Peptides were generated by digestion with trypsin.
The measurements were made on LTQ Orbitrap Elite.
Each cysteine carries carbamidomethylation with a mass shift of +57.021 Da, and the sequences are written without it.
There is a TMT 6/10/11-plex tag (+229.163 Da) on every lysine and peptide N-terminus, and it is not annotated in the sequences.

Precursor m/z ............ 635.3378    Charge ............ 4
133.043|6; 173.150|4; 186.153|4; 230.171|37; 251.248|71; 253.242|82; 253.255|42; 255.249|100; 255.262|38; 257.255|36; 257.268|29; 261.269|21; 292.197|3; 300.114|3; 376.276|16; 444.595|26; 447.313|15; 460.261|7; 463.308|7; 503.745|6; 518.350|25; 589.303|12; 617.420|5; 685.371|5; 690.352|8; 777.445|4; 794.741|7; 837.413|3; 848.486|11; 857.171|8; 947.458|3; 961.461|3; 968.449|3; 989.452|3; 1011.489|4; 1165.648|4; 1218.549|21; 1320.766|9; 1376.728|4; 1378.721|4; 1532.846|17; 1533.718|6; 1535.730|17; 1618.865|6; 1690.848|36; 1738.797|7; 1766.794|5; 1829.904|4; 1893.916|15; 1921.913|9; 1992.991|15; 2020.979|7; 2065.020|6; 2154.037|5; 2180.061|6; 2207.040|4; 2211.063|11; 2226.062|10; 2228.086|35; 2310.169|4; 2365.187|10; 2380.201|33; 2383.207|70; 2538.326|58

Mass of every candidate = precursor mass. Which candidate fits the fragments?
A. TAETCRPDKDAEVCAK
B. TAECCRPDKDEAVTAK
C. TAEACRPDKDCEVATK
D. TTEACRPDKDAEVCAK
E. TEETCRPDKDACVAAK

The answer is TEETCRPDKDACVAAK, option E. Compare the matched b and y ions: 3 for A, 2 for B, 1 for C, 3 for D and 16 for E.

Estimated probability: 99%
Peak labels:
133.04: imm C(cam)
230.17: tag ion
376.28: y1
447.31: y2
460.26: b2
503.75: b6²⁺
518.35: y3
589.30: b3
617.42: y4
690.35: b4
777.45: y5
837.41: b10-NH3²⁺
848.49: y6
961.46: b12²⁺
989.45: b6-NH3
1320.77: y8
1532.85: y10
1690.85: b10
1893.92: a12
1921.91: b12
1992.99: a13
2020.98: b13
2538.33: precursor